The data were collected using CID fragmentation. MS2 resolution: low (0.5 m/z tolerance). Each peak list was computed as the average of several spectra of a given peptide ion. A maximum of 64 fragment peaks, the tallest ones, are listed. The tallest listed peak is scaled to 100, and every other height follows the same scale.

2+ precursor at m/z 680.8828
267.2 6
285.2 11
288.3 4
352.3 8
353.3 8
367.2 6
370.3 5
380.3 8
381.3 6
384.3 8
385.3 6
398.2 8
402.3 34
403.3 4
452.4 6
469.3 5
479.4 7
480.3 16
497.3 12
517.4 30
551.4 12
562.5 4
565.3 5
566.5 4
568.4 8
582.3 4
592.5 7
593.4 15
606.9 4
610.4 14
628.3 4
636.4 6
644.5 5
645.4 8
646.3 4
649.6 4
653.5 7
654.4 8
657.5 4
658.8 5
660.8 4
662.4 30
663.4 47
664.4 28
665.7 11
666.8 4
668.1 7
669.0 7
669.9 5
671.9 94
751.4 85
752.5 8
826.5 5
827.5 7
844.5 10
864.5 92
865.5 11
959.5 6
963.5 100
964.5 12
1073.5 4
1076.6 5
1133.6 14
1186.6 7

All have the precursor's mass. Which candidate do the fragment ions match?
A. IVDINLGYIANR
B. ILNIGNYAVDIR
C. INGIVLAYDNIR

Option C: INGIVLAYDNIR.

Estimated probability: 0.99
Peak annotations: 267.2 b3-H2O | 285.2 b3 | 288.3 y2 | 370.3 a4 | 380.3 b4-H2O | 384.3 y3-H2O | 398.2 b4 | 402.3 y3 | 403.3 y3 iso1 | 469.3 a5 | 479.4 b5-H2O | 480.3 b5-NH3 | 497.3 b5 | 517.4 y4 | 592.5 b6-H2O | 593.4 b6-NH3 | 610.4 b6 | 653.5 a7 | 662.4 y5-H2O | 663.4 b7-H2O | 671.9 precursor-H2O++ | 751.4 y6 | 752.5 y6 iso1 | 826.5 b8-H2O | 827.5 b8-NH3 | 844.5 b8 | 864.5 y7 | 865.5 y7 iso1 | 959.5 b9 | 963.5 y8 | 964.5 y8 iso1 | 1073.5 b10 | 1076.6 y9 | 1133.6 y10 | 1186.6 b11